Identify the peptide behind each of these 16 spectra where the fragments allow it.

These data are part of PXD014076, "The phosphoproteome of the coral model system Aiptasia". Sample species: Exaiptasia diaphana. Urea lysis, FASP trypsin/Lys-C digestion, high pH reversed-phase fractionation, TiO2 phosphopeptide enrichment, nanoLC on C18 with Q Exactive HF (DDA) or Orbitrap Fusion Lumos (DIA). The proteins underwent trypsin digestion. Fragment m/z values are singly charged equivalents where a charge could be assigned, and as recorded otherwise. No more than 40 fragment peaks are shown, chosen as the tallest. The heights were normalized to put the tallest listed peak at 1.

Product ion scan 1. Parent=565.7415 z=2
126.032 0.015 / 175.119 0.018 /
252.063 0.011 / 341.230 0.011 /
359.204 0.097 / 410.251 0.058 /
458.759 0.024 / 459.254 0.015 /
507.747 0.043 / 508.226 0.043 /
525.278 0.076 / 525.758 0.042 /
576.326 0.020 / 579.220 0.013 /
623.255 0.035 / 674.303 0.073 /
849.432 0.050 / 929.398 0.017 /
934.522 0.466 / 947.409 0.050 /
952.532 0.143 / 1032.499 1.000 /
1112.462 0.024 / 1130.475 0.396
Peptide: LARS(+79.97)PS(+79.97)PSR
Estimated confidence: fairly high
Modified residues: phosphorylation on S4 and phosphorylation on S6
Calculated monoisotopic mass: 1129.4682 Da
Backbone bonds with an ion: 4 of 8
Protein match: CWF21 domain-containing protein (A0A913WSW5)
Neutral mass: 1129.468 Da
Peak identities:
ion	m/z
y1 +R	175.12
y3 +PS	359.20
y5 +PS(+79.97)	623.26
b3 +LAR	341.23
b4 +S(+79.97)	508.23
y5-H3PO4	525.28
b4-H3PO4	410.25
b6-H3PO4	674.30
p	1130.48

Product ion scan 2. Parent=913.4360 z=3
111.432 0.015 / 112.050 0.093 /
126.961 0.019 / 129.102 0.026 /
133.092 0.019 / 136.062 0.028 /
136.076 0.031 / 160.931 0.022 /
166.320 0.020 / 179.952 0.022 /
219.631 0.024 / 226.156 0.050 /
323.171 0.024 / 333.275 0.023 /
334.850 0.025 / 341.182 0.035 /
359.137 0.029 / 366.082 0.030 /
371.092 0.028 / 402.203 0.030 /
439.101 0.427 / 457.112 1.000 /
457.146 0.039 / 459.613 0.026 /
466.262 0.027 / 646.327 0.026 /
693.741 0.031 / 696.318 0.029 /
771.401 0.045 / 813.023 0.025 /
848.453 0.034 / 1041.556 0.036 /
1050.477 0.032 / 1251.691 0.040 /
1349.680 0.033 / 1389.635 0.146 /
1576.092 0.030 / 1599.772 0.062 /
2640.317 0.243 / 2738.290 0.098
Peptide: KPDS(+79.97)PVDKVIDDPLGASALLS(+79.97)PESK
Estimated confidence: very low
Could also be: KPDS(+79.97)PVDKVIDDPLGASALLSPES(+79.97)K [very low]; KPDS(+79.97)PVDKVIDDPLGAS(+79.97)ALLSPESK [very low]
The site of the modification is ambiguous.
Neutral mass: 2737.286 Da
Peak identities for the first candidate:
ion	m/z
y13	1349.68
b2 +KP	226.16
b3 +D	341.18
b12	1389.64
b14 +PL	1599.77
y1-H2O	129.10
y11-H3PO4	1041.56
y13-H3PO4	1251.69
b3-H2O	323.17
b12-H3PO4²⁺	646.33
p	2738.29

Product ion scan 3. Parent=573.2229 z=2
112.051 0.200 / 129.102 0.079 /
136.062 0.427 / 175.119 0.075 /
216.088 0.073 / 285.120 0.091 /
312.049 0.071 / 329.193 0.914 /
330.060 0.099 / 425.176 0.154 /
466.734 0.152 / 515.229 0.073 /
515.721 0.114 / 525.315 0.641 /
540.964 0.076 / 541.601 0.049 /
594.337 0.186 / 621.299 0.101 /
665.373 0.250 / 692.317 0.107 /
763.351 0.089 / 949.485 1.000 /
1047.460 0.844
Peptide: S(+79.97)NTAS(+79.97)PVPGR
Estimated confidence: fairly high
Could also be: SNT(+79.97)AS(+79.97)PVPGR [very low]
The site of the modification is ambiguous.
Modified residues: phosphorylation on S1 and phosphorylation on S5
Calculated monoisotopic mass: 1144.4315 Da
Backbone bonds with an ion: 5 of 9
Protein match: Uncharacterized protein (A0A913YMU1)
Protein positions: 486-495
Neutral mass: 1144.431 Da
Peak identities for the first candidate:
ion	m/z
y1 +R	175.12
y3 +PG	329.19
y5 +PV	525.32
y6 +S(+79.97)	692.32
y7 +A	763.35
y6-H3PO4	594.34
y7-H3PO4	665.37
b3-H3PO4	285.12

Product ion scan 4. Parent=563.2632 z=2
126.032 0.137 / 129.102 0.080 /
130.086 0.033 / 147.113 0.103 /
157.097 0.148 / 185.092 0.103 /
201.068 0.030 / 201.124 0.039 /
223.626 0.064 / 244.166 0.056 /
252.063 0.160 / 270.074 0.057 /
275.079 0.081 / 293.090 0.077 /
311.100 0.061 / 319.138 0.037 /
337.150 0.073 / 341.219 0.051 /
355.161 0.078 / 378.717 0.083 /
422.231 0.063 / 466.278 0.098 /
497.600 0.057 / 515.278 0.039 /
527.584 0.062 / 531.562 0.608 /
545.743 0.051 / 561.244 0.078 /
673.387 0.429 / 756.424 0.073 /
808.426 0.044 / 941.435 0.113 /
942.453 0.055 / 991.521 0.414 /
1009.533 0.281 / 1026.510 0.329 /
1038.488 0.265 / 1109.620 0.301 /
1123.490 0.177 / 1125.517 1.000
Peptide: SPST(+79.97)PSTLQK
Estimated confidence: fairly high
Modified residues: phosphorylation on T4
Calculated monoisotopic mass: 1124.5115 Da
Backbone bonds with an ion: 4 of 9
Neutral mass: 1124.512 Da
Peak identities:
ion	m/z
y1 +K	147.11
y6	673.39
y8 +ST(+79.97)	941.44
y9 +P	1038.49
b2 +SP	185.09
y1-H2O	129.10
y1-NH3	130.09
y7-H3PO4	756.42
y7-H3PO4²⁺	378.72
y8-H3PO4²⁺	422.23
b4-H3PO4	355.16
a2	157.10
p	1125.52

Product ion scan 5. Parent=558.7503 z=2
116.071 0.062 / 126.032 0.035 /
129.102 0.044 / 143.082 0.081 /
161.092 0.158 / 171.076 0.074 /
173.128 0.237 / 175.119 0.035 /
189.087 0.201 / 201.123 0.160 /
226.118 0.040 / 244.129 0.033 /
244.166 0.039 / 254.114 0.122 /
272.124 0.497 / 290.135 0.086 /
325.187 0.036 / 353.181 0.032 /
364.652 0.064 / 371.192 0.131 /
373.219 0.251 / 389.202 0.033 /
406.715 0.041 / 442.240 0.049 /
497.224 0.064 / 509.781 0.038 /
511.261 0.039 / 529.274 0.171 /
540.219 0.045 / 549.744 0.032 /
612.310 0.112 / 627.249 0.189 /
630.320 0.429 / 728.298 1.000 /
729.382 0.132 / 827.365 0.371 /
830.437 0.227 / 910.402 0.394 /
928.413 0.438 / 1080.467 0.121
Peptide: STTVTSS(+79.97)PTR
Estimated confidence: high
Modified residues: phosphorylation on S7
Calculated monoisotopic mass: 1115.4860 Da
Backbone bonds with an ion: 7 of 9
Protein match: Epidermal growth factor receptor kinase substrate 8 (A0A913XRS8)
Protein positions: 916-925
Neutral mass: 1115.486 Da
Peak identities:
ion	m/z
y1 +R	175.12
y3 +PT	373.22
y4 +S(+79.97)	540.22
y5 +S	627.25
y6 +T	728.30
y6²⁺	364.65
y7 +V	827.37
y8 +T	928.41
b2 +ST	189.09
b3 +T	290.14
b4 +V	389.20
y4-H3PO4	442.24
y5-H3PO4	529.27
y6-H3PO4	630.32
y7-H3PO4	729.38
y8-H3PO4	830.44
y8-H2O	910.40
b2-H2O	171.08
b3-H2O	272.12
b4-H2O	371.19
a2	161.09
p-H2O²⁺	549.74
int(TV-CO)	173.13
int(TV)	201.12

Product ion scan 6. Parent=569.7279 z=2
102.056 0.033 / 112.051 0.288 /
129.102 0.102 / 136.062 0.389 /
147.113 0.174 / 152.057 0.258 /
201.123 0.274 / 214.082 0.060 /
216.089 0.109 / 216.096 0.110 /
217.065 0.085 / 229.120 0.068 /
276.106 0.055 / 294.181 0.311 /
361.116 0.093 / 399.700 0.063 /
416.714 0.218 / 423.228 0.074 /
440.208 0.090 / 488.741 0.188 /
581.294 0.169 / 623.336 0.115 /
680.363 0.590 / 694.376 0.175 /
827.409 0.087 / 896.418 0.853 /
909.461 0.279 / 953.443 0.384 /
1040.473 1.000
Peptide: SGS(+79.97)M(+15.99)GSLEFK
Estimated confidence: medium
Could also be: S(+79.97)GSM(+15.99)GSLEFK [very low]
The site of the modification is ambiguous.
Protein match: Rap-GAP domain-containing protein (A0A913YFM2)
Protein positions: 1517-1526
Neutral mass: 1137.441 Da
Peak identities for the first candidate:
ion	m/z
y1 +K	147.11
y2 +F	294.18
y3 +E	423.23
y5 +SL	623.34
y6 +G	680.36
y7 +M(+15.99)	827.41
y1-H2O	129.10
y8-H3PO4	896.42
y9-H3PO4	953.44
b3-H3PO4	214.08
b4-H3PO4	361.12
int(SL)	201.12
E immonium	102.06

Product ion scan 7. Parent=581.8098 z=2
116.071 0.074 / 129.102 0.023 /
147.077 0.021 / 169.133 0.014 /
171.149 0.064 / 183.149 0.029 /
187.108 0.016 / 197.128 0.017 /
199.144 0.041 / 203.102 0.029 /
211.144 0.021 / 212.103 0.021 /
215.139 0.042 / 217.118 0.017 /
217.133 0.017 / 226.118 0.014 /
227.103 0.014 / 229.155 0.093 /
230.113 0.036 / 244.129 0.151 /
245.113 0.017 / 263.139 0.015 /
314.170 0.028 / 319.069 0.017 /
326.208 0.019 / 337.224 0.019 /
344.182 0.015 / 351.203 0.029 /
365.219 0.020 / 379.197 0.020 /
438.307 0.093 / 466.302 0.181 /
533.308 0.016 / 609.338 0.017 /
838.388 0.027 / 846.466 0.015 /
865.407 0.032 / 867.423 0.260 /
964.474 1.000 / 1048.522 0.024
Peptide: VVPGAM(+15.99)TASSVK
Estimated confidence: low
Neutral mass: 1161.605 Da
Peak identities:
ion	m/z
y9	867.42
y10 +P	964.47
b2 +VV	199.14
y1-H2O	129.10
y2-NH3	229.16
a2	171.15
int(VP-CO)	169.13
int(SV)	187.11
int(VP)	197.13
int(PGA)	226.12

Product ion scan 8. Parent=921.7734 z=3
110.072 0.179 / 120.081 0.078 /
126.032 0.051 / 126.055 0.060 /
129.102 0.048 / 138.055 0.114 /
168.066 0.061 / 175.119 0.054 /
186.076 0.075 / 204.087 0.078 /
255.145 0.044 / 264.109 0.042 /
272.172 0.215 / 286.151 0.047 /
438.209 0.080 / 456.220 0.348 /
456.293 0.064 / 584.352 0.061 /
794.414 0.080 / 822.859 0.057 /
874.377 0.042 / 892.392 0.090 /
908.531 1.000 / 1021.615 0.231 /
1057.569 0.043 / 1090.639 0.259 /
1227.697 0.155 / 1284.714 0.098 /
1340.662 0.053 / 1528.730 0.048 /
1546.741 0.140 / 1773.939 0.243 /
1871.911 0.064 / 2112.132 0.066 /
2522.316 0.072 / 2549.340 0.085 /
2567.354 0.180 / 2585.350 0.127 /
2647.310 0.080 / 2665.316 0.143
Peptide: ERTS(+79.97)PLGAPGSTFGHS(+79.97)LPNLQAIPR
Estimated confidence: fairly high
Could also be: ERT(+79.97)SPLGAPGSTFGHS(+79.97)LPNLQAIPR [very low]
The site of the modification is ambiguous.
Modified residues: phosphorylation on S4 and phosphorylation on S16
Calculated monoisotopic mass: 2762.2942 Da
Backbone bonds with an ion: 8 of 24
Protein match: Histone deacetylase (A0A913YBR8)
Protein positions: 318-342
Neutral mass: 2762.298 Da
Peak identities for the first candidate:
ion	m/z
y1 +R	175.12
y2 +P	272.17
y4 +AI	456.29
y5 +Q	584.35
y8 +PNL	908.53
y9 +L	1021.62
y17	1871.91
b2 +ER	286.15
b8	892.39
y2-NH3	255.15
y10-H3PO4	1090.64
y11-H3PO4	1227.70
y12-H3PO4	1284.71
y17-H3PO4	1773.94
y21-H3PO4	2112.13
b4-H3PO4	456.22
b8-H3PO4	794.41
b8-H2O	874.38
b14-H3PO4	1340.66
b16-H3PO4²⁺	822.86
H immonium	110.07
F immonium	120.08

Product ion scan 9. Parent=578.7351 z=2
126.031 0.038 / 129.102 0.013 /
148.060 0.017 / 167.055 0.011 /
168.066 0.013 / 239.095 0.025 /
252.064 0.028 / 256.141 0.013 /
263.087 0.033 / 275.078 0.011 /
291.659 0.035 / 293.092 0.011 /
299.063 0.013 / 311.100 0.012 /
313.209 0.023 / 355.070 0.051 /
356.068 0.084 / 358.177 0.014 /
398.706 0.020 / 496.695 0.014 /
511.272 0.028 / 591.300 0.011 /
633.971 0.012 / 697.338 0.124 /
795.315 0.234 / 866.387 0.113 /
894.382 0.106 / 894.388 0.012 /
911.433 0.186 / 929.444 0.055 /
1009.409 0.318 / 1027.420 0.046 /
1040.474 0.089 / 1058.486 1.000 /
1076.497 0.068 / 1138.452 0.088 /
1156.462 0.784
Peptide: RRES(+79.97)ADVDE
Estimated confidence: high
Modified residues: phosphorylation on S4
Calculated monoisotopic mass: 1155.4557 Da
Backbone bonds with an ion: 4 of 8
Protein match: SH3 domain-containing protein (A0A913WQF3)
Protein positions: 662-670
Neutral mass: 1155.456 Da
Peak identities:
ion	m/z
y1 +E	148.06
y2 +D	263.09
b2 +RR	313.21
b6	795.32
b7 +V	894.38
b8 +D	1009.41
b4-H3PO4	511.27
b4-H3PO4²⁺	256.14
b5-H3PO4²⁺	291.66
b6-H3PO4	697.34
b7-H3PO4²⁺	398.71
b8-H3PO4	911.43
b8-NH3²⁺	496.70
a7	866.39
p	1156.46

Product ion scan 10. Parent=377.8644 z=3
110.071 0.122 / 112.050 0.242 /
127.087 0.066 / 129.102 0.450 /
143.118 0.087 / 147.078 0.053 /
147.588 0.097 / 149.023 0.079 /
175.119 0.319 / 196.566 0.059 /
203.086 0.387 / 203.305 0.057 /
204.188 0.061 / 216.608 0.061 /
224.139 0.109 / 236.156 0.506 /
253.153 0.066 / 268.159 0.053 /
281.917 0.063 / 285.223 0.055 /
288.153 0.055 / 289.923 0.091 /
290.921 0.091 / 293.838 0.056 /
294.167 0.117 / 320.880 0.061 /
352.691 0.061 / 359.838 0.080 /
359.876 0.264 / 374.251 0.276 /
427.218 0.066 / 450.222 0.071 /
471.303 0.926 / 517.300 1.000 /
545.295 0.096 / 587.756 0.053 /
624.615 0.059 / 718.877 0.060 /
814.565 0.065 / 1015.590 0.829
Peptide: RHS(+79.97)SLPAKR
Estimated confidence: medium
Could also be: RHSS(+79.97)LPAKR [very low]
The site of the modification is ambiguous.
Protein match: CBM21 domain-containing protein (A0A913XHF1)
Protein positions: 30-38
Neutral mass: 1130.571 Da
Peak identities for the first candidate:
ion	m/z
y1 +R	175.12
y3 +AK	374.25
y4 +P	471.30
y4²⁺	236.16
b2 +RH	294.17
b2²⁺	147.59
b4-H3PO4	450.22
H immonium	110.07

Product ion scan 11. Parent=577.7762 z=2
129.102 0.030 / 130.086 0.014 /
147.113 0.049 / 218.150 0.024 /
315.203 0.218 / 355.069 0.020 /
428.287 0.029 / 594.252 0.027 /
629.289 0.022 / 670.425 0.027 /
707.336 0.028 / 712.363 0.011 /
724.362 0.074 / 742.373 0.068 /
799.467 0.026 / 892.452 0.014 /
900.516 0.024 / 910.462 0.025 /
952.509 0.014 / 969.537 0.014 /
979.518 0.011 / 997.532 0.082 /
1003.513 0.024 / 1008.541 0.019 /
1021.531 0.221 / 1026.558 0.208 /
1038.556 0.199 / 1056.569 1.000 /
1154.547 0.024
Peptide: S(+79.97)STENKIPAK
Estimated confidence: medium
Could also be: SS(+79.97)TENKIPAK [very low]
The site of the modification is ambiguous.
Protein match: PWWP domain-containing protein (A0A913X7W2)
Protein positions: 137-146
Neutral mass: 1153.538 Da
Peak identities for the first candidate:
ion	m/z
y1 +K	147.11
y2 +A	218.15
y3 +P	315.20
y4 +I	428.29
y6 +NK	670.43
y7 +E	799.47
y8 +T	900.52
y1-H2O	129.10
y1-NH3	130.09
y9-H2O	969.54
b6-H3PO4	629.29
b7-H3PO4	742.37
b9-H3PO4	910.46
p	1154.55

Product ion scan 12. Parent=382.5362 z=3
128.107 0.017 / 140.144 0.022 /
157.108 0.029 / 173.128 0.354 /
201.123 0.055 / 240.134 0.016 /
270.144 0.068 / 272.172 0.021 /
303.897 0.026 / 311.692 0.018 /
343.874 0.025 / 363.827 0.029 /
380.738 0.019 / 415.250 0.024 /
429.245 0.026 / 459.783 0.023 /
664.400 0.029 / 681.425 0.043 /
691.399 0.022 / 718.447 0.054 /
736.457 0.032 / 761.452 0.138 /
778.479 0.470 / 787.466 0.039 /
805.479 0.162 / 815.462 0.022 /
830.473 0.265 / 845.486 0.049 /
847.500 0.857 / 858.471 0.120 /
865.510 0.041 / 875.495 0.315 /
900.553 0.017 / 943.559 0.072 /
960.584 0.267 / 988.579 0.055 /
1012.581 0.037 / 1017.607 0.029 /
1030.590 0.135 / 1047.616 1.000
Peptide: SIS(+79.97)PPRRPR
Estimated confidence: fairly high
Could also be: S(+79.97)ISPPRRPR [very low]
The site of the modification is ambiguous.
Modified residues: phosphorylation on S3
Calculated monoisotopic mass: 1144.5866 Da
Backbone bonds with an ion: 4 of 8
Protein match: Uncharacterized protein (A0A913XY91)
Protein positions: 158-166
Neutral mass: 1144.587 Da
Peak identities for the first candidate:
ion	m/z
y2 +PR	272.17
y5 +PRR	681.43
y6 +P	778.48
b2 +SI	201.12
y1-H2O	157.11
y5-NH3	664.40
y6-NH3	761.45
y7-H3PO4	847.50
y8-H3PO4	960.58
b3-H3PO4	270.14
a2	173.13

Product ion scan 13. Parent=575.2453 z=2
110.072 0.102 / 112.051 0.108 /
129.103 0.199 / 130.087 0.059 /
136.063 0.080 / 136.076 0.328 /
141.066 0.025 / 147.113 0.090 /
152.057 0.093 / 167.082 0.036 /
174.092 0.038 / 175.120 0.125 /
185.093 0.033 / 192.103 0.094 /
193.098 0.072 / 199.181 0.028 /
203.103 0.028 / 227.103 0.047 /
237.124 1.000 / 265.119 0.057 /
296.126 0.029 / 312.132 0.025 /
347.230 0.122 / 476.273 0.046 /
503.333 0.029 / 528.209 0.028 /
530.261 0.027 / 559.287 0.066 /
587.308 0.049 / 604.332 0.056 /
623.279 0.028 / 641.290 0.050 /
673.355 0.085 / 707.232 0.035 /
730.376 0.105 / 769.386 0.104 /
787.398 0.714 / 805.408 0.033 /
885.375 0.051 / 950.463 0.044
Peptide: TYGGS(+79.97)QESLK
Estimated confidence: high
Modified residues: phosphorylation on S5
Calculated monoisotopic mass: 1148.4751 Da
Backbone bonds with an ion: 5 of 9
Protein match: SEC7 domain-containing protein (A0A913X1W0)
Protein positions: 375-384
Neutral mass: 1148.476 Da
Peak identities:
ion	m/z
y1 +K	147.11
y3 +SL	347.23
y4 +E	476.27
y5 +Q	604.33
y8 +GGS(+79.97)	885.38
b2 +TY	265.12
y1-H2O	129.10
y1-NH3	130.09
y5-NH3	587.31
y6-H3PO4	673.36
y7-H3PO4	730.38
y8-H3PO4	787.40
y9-H3PO4	950.46
a2	237.12
Y immonium	136.08

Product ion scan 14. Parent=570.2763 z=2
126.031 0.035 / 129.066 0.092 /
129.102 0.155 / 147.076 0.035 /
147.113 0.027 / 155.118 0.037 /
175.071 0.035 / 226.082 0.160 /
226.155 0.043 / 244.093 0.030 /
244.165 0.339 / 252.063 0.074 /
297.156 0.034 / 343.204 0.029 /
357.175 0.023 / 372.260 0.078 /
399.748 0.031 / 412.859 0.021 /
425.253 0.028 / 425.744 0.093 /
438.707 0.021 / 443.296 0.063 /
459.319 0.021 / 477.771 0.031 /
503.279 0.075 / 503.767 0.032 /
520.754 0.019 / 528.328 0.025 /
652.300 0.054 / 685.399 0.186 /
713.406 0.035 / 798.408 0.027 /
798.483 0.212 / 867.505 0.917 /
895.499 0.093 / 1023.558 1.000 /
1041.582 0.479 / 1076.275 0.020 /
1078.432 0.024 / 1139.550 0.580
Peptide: SSS(+79.97)LNQAKPK
Estimated confidence: fairly high
Modified residues: phosphorylation on S3
Calculated monoisotopic mass: 1138.5384 Da
Backbone bonds with an ion: 7 of 9
Protein match: CRAL-TRIO domain-containing protein (A0A913X7C6)
Protein positions: 563-572
Neutral mass: 1138.538 Da
Peak identities:
ion	m/z
y1 +K	147.11
y2 +P	244.17
y3 +K	372.26
y4 +A	443.30
y6 +NQ	685.40
y6²⁺	343.20
y7 +L	798.48
y7²⁺	399.75
b2 +SS	175.07
y1-H2O	129.10
y2-H2O	226.16
y8-H3PO4	867.51
y9-H3PO4²⁺	477.77
b3-H3PO4	244.09
b4-H3PO4	357.18
b8-H3PO4	798.41
a2	147.08
p	1139.55
int(QAKP)	425.25

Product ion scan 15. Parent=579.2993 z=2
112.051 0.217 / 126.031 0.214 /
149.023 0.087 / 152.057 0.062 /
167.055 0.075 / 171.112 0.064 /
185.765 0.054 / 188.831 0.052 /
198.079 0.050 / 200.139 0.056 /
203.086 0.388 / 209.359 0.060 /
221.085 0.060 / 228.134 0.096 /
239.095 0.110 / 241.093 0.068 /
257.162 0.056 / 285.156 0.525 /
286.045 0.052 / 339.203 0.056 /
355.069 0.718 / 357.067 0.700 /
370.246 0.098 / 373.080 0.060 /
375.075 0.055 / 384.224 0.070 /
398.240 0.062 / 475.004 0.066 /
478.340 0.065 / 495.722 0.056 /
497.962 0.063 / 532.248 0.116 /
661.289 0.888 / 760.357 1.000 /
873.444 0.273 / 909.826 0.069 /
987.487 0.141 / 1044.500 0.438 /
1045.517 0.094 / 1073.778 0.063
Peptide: IGNLVENNER
Estimated confidence: high
Modified residues: none
Calculated monoisotopic mass: 1156.5836 Da
Backbone bonds with an ion: 6 of 9
Protein match: Eukaryotic translation initiation factor 3 subunit C (A0A913WVC0)
Protein positions: 829-838
Neutral mass: 1156.584 Da
Peak identities:
ion	m/z
y4	532.25
y5 +E	661.29
y6 +V	760.36
y7 +L	873.44
y8 +N	987.49
y9 +G	1044.50
b2 +IG	171.11
b3 +N	285.16
b4 +L	398.24
a3	257.16
a4	370.25
int(NL-CO)	200.14
int(NL)	228.13
int(GNLV)	384.22

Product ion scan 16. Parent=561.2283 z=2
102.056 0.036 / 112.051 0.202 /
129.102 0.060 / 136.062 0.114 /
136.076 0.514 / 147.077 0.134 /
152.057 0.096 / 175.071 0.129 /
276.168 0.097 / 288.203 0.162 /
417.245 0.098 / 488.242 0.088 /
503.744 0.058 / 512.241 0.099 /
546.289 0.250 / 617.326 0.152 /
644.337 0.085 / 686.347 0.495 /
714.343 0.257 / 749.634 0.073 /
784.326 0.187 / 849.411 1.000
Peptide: SSYS(+79.97)AEELR
Estimated confidence: high
Modified residues: phosphorylation on S4
Calculated monoisotopic mass: 1120.4438 Da
Backbone bonds with an ion: 6 of 8
Neutral mass: 1120.442 Da
Peak identities:
ion	m/z
y2 +LR	288.20
y3 +E	417.25
y4 +E	546.29
y5 +A	617.33
y6 +S(+79.97)	784.33
b2 +SS	175.07
y6-H3PO4	686.35
y7-H3PO4	849.41
a2	147.08
p-H3PO4²⁺	512.24
E immonium	102.06
Y immonium	136.08